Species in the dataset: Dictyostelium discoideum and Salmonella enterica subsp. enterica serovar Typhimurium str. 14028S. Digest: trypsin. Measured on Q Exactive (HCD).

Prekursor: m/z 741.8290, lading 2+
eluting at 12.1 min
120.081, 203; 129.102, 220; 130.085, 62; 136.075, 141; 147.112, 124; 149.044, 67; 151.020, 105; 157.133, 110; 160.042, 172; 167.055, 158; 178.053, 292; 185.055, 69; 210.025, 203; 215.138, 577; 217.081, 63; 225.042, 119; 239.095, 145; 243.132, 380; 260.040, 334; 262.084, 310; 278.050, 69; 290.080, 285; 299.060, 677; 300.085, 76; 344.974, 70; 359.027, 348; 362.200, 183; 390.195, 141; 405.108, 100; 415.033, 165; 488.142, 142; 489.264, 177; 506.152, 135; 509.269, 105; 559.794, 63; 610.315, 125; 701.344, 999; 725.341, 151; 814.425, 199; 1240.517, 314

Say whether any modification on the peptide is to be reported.
Nope.

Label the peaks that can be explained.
{"120.081": "F immonium", "129.102": "y1-H2O", "130.085": "y1-NH3", "147.112": "y1", "215.138": "a2", "243.132": "b2", "362.200": "y3", "509.269": "y4", "610.315": "y5", "725.341": "y6", "1240.517": "y11"}

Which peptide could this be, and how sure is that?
{"LEDGDDLDTFTNK": "90%"}

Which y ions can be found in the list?
y1, y3, y4, y5, y6 and y11.

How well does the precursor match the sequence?
Calculated m/z 741.8334 implies an error of -5.9 ppm.